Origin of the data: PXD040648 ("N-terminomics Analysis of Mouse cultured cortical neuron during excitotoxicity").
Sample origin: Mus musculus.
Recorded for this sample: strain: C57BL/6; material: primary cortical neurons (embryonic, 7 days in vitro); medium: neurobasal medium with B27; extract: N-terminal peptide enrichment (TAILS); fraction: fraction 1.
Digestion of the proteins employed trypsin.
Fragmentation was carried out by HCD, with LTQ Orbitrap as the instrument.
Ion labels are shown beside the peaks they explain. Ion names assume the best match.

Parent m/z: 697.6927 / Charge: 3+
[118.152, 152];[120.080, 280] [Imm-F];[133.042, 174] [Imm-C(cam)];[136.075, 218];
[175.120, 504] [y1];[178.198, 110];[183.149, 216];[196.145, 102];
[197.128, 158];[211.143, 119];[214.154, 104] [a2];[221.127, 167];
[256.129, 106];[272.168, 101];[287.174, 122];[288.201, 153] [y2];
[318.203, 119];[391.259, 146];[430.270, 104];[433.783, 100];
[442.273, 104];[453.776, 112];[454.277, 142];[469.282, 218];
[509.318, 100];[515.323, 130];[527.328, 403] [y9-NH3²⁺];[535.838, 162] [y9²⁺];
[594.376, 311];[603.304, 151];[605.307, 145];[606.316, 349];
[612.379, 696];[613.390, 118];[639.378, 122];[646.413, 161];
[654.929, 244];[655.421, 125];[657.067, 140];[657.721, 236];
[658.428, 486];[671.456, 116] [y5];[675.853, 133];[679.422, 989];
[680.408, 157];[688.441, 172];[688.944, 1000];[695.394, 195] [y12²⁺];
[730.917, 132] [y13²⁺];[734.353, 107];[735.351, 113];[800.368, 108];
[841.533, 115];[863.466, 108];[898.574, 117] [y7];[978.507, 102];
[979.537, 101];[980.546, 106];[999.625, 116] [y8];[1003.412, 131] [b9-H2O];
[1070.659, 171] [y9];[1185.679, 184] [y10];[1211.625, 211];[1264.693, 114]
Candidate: QLC(+57.02)DNAGFDATNILNK(+28.03)LR [85%]
PTMs: carbamidomethylation on C3 and dimethylation on K16
Elemental formula: C89H147N27O29S
Calculated monoisotopic mass: 2090.0579 Da
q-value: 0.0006
Protein: T-complex protein 1 subunit eta (Cct7, P80313)
Taxon: Mus musculus
Measured neutral mass: 2090.056 Da